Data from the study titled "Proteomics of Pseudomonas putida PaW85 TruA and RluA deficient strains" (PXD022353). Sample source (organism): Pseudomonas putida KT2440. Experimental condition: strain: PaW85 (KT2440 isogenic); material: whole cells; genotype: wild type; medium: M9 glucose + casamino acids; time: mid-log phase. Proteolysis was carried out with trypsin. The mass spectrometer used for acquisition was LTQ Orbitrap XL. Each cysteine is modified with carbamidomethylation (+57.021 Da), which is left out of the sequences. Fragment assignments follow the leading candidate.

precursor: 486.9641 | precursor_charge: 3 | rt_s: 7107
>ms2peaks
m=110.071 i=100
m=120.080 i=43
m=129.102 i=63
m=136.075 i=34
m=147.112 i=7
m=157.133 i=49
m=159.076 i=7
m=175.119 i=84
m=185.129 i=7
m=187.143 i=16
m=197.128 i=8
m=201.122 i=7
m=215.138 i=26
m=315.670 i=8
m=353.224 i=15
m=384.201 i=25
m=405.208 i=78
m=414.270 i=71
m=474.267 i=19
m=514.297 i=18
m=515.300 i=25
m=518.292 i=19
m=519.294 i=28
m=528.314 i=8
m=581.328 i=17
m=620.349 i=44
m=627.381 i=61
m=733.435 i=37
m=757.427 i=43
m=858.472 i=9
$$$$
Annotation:
y1 +K	147.112
y4 +PGL	414.270
y5 +N	528.314
y6 +V	627.381
b2 +AL	185.129
b6	620.349
b7 +L	733.435
y1-H2O	129.102
a2	157.133
imm(H)	110.071
Sequence: ALIHGQLVVNPGLK, 99%
Formula: C67H115N19O17
Theoretical neutral mass: 1457.8718 Da
Backbone bonds with an ion: 7 of 13
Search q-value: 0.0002
Observed mass: 1457.870 Da